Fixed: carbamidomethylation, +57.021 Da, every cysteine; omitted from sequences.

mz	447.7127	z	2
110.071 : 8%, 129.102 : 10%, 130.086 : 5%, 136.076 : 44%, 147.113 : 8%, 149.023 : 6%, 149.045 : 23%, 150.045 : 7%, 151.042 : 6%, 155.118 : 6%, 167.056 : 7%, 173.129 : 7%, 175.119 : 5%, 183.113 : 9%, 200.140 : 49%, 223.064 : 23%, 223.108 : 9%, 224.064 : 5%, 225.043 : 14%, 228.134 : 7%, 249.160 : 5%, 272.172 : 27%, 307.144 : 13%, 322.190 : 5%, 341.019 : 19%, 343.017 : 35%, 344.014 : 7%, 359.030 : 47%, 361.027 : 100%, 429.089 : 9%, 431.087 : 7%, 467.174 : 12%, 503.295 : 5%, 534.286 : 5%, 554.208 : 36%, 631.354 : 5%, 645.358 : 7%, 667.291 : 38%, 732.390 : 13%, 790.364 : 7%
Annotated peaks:
129.102,y1-18
130.086,y1-17
147.113,y1
200.140,a2
228.134,b2
307.144,y2
467.174,y3
554.208,y4
667.291,y5
Putative peptide: NLLSCCK
Assignment confidence: secure, 99%
PTMs: only the fixed ones
Molecular formula: C35H63N11O12S2
Calculated mass: 893.4099 Da
Precursor error: +1.0 ppm
Matched intensity: 27%
Bond coverage: 5 of 6
Neutral mass: 893.411 Da
Stretches of unproven order: N1-L2

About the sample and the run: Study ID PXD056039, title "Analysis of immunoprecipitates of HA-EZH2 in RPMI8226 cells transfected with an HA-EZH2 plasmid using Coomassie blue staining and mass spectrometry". The sample was sourced from Homo sapiens. Experimental condition: strain: RPMI8226; material: myeloma cell line immunoprecipitate; genotype: transfected with HA-EZH2 plasmid; treatment: anti-HA immunoprecipitation (bait HA-EZH2); extract: anti-HA immunoprecipitate, SDS-PAGE gel band, trypsin digest. Proteins were proteolysed with trypsin. Setup: LTQ Orbitrap, HCD.